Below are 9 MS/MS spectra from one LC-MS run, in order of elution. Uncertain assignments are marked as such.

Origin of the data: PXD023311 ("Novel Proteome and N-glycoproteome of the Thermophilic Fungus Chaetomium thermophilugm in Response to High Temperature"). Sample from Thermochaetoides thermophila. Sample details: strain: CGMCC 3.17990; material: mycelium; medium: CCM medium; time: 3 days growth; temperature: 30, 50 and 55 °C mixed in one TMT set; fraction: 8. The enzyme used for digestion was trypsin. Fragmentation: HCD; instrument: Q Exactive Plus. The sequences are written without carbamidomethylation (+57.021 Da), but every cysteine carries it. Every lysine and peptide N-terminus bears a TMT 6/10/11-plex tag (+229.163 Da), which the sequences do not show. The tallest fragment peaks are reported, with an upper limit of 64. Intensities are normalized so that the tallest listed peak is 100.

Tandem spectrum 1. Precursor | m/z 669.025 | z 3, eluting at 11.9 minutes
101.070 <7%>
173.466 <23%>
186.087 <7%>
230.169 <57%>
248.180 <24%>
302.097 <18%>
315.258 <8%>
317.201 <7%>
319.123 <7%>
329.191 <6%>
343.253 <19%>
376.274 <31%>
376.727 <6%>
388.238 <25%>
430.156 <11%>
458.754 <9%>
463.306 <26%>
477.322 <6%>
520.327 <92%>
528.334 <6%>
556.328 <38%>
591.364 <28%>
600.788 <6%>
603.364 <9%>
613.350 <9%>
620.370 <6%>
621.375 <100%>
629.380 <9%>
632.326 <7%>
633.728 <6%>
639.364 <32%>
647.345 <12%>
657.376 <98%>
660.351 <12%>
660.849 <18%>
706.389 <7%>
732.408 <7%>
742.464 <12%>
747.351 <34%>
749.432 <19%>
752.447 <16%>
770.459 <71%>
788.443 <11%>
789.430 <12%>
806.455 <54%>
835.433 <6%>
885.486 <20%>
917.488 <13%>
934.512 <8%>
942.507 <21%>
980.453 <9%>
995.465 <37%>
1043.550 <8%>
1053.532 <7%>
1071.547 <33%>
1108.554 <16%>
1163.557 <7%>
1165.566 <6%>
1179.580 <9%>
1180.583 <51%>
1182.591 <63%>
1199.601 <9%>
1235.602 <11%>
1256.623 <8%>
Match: SAPATIN[Deamidated]GEQGQTGSK (confidence 99%)
Order not shown by the fragments: P3-A4
Assignments:
ion	m/z
y4	621.375
b5	657.376
y3	520.327
b6	770.459
tag ion	230.169
y6	806.455
b4	556.328
b9	1071.547
b5-H2O	639.364
y1	376.274
y2	463.306
b2	388.238
b8	942.507
b7	885.486
y5	749.432
internal N[Deamidated]GE	302.097
b6-H2O	752.447
y7-NH3	917.488
a6	742.464
y6-NH3	789.430
internal N[Deamidated]GEQ	430.156
y10	1235.602
y6-H2O	788.443
b10	1199.601
y7-H2O++	458.754
a5	629.380
y4-H2O	603.364
a9	1043.550
b11	1256.623
y7	934.512
internal QG	186.087
immonium Q	101.070
b9-H2O	1053.532
y5-NH3	732.408
b1	317.201
a4	528.334

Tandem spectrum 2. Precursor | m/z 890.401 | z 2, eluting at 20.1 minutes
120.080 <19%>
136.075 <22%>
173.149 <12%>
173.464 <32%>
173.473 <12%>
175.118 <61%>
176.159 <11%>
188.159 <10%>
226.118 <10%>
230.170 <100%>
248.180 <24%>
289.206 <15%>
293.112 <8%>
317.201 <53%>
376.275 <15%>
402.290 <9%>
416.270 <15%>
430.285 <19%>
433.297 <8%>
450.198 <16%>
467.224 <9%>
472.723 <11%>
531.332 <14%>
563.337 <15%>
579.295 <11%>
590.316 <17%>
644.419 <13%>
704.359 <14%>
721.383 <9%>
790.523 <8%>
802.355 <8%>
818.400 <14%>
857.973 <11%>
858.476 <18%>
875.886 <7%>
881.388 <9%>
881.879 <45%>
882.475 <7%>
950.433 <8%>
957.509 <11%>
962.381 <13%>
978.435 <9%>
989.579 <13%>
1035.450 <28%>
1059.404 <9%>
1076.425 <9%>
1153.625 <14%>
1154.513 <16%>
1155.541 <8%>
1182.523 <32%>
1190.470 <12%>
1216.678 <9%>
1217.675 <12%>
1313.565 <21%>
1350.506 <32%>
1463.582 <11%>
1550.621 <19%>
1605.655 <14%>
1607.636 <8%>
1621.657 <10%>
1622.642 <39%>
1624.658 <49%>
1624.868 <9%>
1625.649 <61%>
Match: SLCNNCGFMYER (confidence 90%)
Order not shown by the fragments: Y10-E11
Assignments:
ion	m/z
tag ion	230.170
y1	175.118
b1	317.201
prec-NH3++	881.879
b8	1182.523
y10	1350.506
b7	1035.450
immonium Y	136.075
b9	1313.565
b2	430.285
immonium F	120.080
b3	590.316
y3-NH3	450.198
a1	289.206
b4	704.359
b11	1605.655
b5	818.400
y7	962.381
y9	1190.470
y11	1463.582
b6	978.435
a2	402.290
prec-H2O++	881.388
y8-NH3	1059.404
y3	467.224
y8	1076.425
internal YE	293.112
y6	802.355
a6	950.433

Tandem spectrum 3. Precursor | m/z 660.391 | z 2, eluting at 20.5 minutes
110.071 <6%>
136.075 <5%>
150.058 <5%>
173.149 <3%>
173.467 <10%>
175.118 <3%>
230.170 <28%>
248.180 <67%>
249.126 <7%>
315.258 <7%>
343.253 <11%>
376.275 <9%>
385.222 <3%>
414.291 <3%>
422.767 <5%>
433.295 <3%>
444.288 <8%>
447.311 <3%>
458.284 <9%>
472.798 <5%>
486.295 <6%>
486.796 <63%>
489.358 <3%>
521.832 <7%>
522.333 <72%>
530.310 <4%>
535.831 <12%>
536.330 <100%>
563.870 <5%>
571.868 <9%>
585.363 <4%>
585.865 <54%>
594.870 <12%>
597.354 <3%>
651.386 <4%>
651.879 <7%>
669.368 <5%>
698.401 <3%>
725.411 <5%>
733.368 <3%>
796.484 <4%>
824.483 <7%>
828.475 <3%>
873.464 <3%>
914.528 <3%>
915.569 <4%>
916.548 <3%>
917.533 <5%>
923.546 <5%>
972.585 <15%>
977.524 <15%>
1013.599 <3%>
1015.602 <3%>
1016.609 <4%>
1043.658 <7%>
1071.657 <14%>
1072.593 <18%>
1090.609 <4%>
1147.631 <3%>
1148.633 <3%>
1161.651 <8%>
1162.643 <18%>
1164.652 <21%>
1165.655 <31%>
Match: no peptide assigned

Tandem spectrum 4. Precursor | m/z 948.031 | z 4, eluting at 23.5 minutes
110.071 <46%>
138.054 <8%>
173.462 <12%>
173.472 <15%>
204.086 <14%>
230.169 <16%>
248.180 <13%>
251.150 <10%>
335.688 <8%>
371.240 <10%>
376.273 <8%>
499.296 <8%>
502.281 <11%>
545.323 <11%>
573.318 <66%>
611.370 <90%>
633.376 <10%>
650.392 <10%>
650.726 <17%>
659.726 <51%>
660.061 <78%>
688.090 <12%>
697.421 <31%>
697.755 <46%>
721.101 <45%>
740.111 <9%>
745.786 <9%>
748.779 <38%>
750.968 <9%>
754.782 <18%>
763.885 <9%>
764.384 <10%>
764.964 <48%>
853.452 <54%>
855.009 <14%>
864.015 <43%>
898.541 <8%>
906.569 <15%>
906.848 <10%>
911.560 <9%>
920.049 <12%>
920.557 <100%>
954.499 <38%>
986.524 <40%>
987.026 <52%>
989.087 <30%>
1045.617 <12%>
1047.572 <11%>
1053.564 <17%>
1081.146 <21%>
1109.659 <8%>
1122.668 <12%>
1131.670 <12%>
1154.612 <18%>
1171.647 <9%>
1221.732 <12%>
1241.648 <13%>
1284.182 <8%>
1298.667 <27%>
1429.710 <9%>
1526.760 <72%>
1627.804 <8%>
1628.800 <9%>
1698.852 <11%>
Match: GTNAPPPKPPLPTLHLATPMGSTVTPQEQPVR picked at isotope +1 (confidence 99%)
Order not shown by the fragments: G1-N3, P5-K8, P9-L11, P12-T13, P26-E28, P30-R32
Assignments:
ion	m/z
b14++	920.557
b8++	611.370
b15+++ 13C	660.061
y14	1526.760
b4	573.318
y7	853.452
b15+++	659.726
b11++	764.964
b16+++ 13C	697.755
immonium H	110.071
b17+++	721.101
b13++	864.015
y8	954.499
b16+++	697.421
b15++	989.087
y12	1298.667
b17++	1081.146
b18+++	754.782
y10	1154.612
y9	1053.564
tag ion	230.169
b13-H2O++	855.009
y11	1241.648
b18-H2O++	1122.668
b8	1221.732
b18++	1131.670
a4	545.323
y16	1698.852
b3	502.281
y3	371.240
y14++ 13C	764.384
internal LH	251.150
y15 13C	1628.800
y14++	763.885
y13	1429.710
y4	499.296
y15	1627.804
y24++	1284.182

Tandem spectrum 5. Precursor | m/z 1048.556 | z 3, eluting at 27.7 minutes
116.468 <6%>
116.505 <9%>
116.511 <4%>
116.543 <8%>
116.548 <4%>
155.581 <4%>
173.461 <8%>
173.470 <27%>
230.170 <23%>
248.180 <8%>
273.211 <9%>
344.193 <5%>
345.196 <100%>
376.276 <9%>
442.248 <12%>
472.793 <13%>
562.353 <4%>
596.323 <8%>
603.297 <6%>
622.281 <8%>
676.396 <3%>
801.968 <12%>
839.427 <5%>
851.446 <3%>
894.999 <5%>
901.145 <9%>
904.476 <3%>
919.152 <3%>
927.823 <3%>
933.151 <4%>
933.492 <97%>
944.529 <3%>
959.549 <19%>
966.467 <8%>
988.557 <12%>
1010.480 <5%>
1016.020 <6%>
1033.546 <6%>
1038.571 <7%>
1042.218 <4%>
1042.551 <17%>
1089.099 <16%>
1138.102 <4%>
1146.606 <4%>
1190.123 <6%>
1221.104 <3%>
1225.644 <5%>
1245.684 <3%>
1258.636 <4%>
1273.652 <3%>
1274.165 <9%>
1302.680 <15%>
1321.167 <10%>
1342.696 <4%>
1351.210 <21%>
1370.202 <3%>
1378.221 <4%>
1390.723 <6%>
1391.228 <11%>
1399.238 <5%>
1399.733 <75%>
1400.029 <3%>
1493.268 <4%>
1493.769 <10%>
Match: DPPGPASDTTSVGENIIFRPSVNWK picked at isotope +1 (confidence 99%)
Order not shown by the fragments: T10-S11, G13-E14, N15-R19, P20-V22
Assignments:
ion	m/z
b1	345.196
y24+++	933.492
y24++	1399.733
tag ion	230.170
y23++	1351.210
y6	959.549
prec-NH3+++	1042.551
y17++	1089.099
y22++	1302.680
b2	442.248
y11++	801.968
y24-NH3++	1391.228
y23+++	901.145
y21++	1274.165
y1	376.276
b4	596.323
b8	966.467
y16++	1038.571
y19++	1190.123
y24-H2O++	1390.723
y13++	894.999
y20++	1225.644
y2	562.353
y18-NH3++	1138.102
prec-H2O+++	1042.218
y23-NH3++	1342.696
y18++	1146.606
y14++	944.529
y3	676.396
b7	851.446
y8-NH3	1245.684

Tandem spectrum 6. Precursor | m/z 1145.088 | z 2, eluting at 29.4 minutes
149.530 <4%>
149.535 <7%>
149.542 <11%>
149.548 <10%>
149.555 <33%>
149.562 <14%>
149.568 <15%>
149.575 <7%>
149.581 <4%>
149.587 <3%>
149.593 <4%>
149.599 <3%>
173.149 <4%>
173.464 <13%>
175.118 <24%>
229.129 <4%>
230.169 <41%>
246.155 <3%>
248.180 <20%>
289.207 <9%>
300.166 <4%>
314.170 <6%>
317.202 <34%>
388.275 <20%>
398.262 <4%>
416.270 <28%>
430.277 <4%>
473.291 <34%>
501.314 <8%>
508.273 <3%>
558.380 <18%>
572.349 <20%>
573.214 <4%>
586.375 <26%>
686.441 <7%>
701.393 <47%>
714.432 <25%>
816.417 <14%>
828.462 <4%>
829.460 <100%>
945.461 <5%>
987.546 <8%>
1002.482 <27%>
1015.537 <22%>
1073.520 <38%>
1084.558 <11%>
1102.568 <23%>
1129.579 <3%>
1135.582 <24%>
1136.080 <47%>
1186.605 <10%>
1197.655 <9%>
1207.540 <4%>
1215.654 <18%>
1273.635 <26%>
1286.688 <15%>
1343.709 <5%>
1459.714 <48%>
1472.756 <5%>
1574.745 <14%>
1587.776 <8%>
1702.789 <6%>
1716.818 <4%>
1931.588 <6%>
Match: SVGLQDWSIAGEDEAAIAAR picked at isotope +1 (confidence 99%)
Order not shown by the fragments: I17-A18
Assignments:
ion	m/z
b6	829.460
y14	1459.714
y7	701.393
prec-NH3++	1136.080
tag ion	230.169
y11	1073.520
b1	317.202
b3	473.291
b2	416.270
y10	1002.482
y13	1273.635
b4	586.375
b5	714.432
y1	175.118
prec-H2O++	1135.582
b8	1102.568
b7	1015.537
y6	572.349
a2	388.275
a4	558.380
b9	1215.654
b10	1286.688
y8	816.417
y15	1574.745
b8-H2O	1084.558
y12	1186.605
a1	289.207
b13	1587.776
y5	501.314
a7	987.546
a5	686.441
y16	1702.789
b11	1343.709
b12	1472.756
y9	945.461
b2-H2O	398.262
y3-NH3	300.166
y4	430.277
y2-NH3	229.129
b14	1716.818
y2	246.155

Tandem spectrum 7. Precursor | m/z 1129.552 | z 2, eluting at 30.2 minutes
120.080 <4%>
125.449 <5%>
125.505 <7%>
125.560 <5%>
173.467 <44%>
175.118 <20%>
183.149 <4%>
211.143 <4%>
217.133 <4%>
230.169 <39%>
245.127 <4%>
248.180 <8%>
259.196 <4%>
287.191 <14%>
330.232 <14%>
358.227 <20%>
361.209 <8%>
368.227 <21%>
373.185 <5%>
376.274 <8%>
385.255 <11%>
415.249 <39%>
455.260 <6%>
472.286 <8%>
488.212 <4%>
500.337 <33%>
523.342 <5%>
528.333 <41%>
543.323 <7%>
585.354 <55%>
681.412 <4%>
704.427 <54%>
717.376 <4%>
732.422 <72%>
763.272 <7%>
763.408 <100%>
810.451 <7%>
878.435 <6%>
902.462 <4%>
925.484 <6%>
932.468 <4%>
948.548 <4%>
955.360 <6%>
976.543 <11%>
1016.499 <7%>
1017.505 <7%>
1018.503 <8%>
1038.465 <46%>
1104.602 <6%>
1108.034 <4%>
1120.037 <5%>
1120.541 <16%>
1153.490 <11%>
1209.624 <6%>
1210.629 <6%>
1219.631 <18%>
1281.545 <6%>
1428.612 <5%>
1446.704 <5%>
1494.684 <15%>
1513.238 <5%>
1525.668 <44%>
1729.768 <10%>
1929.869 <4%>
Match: GAGIGFPFQDCDGYASPLR picked at isotope +1 (confidence 99%)
Order not shown by the fragments: G13-Y14, P17-L18
Assignments:
ion	m/z
y7	763.408
b6	732.422
b5	585.354
a6	704.427
y9	1038.465
y13	1525.668
b4	528.333
b3	415.249
tag ion	230.169
a4	500.337
y3-NH3	368.227
b2	358.227
y1	175.118
b10	1219.631
prec-NH3++	1120.541
b12	1494.684
a2	330.232
b1	287.191
b8	976.543
y3	385.255
y10	1153.490
y15	1729.768
y4	472.286
y5	543.323
internal PFQDCD	763.272
b9	1104.602
y4-NH3	455.260
y11	1281.545
y8	878.435
prec-H2O++	1120.037
y12	1428.612
internal PFQ	373.185
internal PFQD	488.212
a1	259.196
immonium F	120.080
internal FP	245.127
internal PL	211.143
internal FP-CO	217.133
internal PL-CO	183.149
a8	948.548

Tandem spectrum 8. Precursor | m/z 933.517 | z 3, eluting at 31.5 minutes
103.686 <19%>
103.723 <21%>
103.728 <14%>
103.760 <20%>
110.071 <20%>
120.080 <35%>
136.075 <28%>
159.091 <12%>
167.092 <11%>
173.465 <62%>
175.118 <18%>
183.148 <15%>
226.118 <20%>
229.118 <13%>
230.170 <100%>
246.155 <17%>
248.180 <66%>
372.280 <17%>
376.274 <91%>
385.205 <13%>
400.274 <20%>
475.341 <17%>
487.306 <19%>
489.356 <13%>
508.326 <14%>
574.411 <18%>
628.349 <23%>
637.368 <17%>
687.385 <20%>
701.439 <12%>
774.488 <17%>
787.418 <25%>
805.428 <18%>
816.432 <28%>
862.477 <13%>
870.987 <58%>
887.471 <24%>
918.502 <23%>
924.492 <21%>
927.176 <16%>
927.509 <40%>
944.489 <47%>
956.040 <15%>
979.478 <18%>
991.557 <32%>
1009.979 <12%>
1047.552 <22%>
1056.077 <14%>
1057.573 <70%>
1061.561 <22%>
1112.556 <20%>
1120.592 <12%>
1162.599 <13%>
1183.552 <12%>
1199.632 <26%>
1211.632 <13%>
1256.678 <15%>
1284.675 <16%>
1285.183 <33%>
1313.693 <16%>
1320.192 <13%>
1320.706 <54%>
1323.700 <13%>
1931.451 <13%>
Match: GISAEEAGLPQIEEEAVRDVVK picked at isotope +1 (confidence 99%)
Order not shown by the fragments: G1-I2, P10-E13, A16-D19
Assignments:
ion	m/z
tag ion	230.170
y1	376.274
b9	1057.573
y13++	870.987
b8	944.489
prec-NH3+++	927.509
y16++	991.557
b6	816.432
y20++	1199.632
b7	887.471
b5	687.385
b2	400.274
internal PQ	226.118
b19++	1112.556
b3	487.306
y3	574.411
y2	475.341
a2	372.280
y9++	637.368
prec-H2O+++	927.176
y15++	956.040
y17++	1056.077
y7++	508.326
b21++	1211.632
y13-NH3++	862.477
y18++	1120.592

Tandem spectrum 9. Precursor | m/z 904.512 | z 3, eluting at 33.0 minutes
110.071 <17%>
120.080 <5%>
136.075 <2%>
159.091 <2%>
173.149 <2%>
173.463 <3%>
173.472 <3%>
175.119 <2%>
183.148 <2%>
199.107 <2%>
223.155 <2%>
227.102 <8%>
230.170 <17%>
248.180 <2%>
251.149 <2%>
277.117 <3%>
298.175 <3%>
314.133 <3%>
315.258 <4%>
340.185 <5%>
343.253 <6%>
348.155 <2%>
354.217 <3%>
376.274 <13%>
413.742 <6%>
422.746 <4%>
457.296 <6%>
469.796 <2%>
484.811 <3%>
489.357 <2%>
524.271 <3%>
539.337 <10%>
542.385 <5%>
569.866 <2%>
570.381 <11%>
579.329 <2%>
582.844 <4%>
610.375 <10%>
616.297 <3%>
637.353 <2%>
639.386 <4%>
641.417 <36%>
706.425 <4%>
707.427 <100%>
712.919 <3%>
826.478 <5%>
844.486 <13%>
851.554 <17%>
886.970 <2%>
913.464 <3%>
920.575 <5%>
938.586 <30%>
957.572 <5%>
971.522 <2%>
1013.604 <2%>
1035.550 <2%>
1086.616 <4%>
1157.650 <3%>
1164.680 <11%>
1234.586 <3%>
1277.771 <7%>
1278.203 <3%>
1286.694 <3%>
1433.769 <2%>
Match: INIAPISPELFEAELHPAYK picked at isotope +1 (confidence 99%)
Order not shown by the fragments: P5-I6, P8-E9
Assignments:
ion	m/z
y4	707.427
b4	641.417
b7	938.586
immonium H	110.071
b6	851.554
tag ion	230.170
y1	376.274
y5	844.486
b9	1164.680
b3	570.381
y2	539.337
y3	610.375
internal PE	227.102
b10	1277.771
b1	343.253
b2	457.296
immonium F	120.080
a3	542.385
b7-H2O	920.575
y6	957.572
internal PEL	340.185
y5++	422.746
y7	1086.616
a1	315.258
y8	1157.650
internal PELFE	616.297
internal PISPE	524.271
internal PIS	298.175
internal SPE	314.133
y4++	354.217
y9	1286.694
internal FE	277.117
y13++	886.970
internal LH	251.149
y16++	1035.550
internal FEA	348.155
internal PISPEL	637.353
internal PE-CO	199.107
internal LH-CO	223.155
y10	1433.769
immonium Y	136.075
y8++	579.329